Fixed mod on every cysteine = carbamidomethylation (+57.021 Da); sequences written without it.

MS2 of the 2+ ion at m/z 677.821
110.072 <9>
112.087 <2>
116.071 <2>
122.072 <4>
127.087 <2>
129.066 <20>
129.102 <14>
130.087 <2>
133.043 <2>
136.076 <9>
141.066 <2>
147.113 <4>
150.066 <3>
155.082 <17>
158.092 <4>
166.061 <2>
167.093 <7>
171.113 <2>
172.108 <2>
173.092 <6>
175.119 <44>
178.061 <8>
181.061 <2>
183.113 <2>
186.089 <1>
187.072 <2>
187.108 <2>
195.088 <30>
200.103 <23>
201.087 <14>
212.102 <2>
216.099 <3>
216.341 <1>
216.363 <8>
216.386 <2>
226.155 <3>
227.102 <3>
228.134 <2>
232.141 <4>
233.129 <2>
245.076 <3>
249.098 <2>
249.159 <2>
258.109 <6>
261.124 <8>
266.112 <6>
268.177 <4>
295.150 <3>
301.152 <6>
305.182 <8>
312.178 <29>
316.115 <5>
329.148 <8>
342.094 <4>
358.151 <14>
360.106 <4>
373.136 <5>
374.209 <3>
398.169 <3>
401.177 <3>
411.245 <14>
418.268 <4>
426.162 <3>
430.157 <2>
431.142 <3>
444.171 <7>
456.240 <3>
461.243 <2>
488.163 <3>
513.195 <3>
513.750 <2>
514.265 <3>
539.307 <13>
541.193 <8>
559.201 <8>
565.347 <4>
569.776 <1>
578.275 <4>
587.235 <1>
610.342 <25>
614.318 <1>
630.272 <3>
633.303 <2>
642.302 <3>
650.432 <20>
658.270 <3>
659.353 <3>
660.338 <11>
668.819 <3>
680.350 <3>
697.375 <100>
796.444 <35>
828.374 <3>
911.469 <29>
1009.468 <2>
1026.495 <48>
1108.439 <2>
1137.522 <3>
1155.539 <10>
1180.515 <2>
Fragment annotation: 175.119 -> y1, 312.178 -> y2, 411.245 -> y3, 539.307 -> y4, 610.342 -> y5, 697.375 -> y6, 796.444 -> y7, 911.469 -> y8, 456.240 -> y8²⁺, 1026.495 -> y9, 513.750 -> y9²⁺, 1155.539 -> y10, 578.275 -> y10²⁺, 642.302 -> y12²⁺, 129.066 -> b2, 200.103 -> b3, 329.148 -> b4, 444.171 -> b5, 559.201 -> b6, 658.270 -> b7, 1180.515 -> b12, 158.092 -> y1-NH3, 295.150 -> y2-NH3, 680.350 -> y6-NH3, 1009.468 -> y9-NH3, 1137.522 -> y10-H2O, 633.303 -> y12-H2O²⁺, 426.162 -> b5-H2O, 541.193 -> b6-H2O, 172.108 -> a3, 301.152 -> a4, 630.272 -> a7, 668.819 -> p-H2O²⁺, 173.092 -> AE-CO internal, 187.108 -> VS internal, 201.087 -> AE internal, 228.134 -> QV internal, 245.076 -> ED internal, 258.109 -> GAE internal, 316.115 -> AED internal, 342.094 -> EDD-H2O internal, 360.106 -> EDD internal, 373.136 -> GAED internal, 431.142 -> AEDD internal, 110.072 -> H immonium, 112.087 -> R-NH3 immonium
Call: AGAEDDVSAQVHR
P(correct): 99%
Formula: C54H87N19O22
Bonds covered: 12 of 12
From protein: Peptidase A1 domain-containing protein (LOC100846762, I1IH33)
Location: 69-81
Measured neutral mass: 1353.627 Da
Stretches of unproven order: none

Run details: The biological material was derived from Brachypodium distachyon. Sample details: material: leaf; health: healthy; extract: co-immunoprecipitation eluate, in-gel trypsin digest. Protease: trypsin. The data come from Q Exactive HF. These are deconvoluted peaks, so an ion of higher charge, the precursor included, can appear at its 1+ m/z.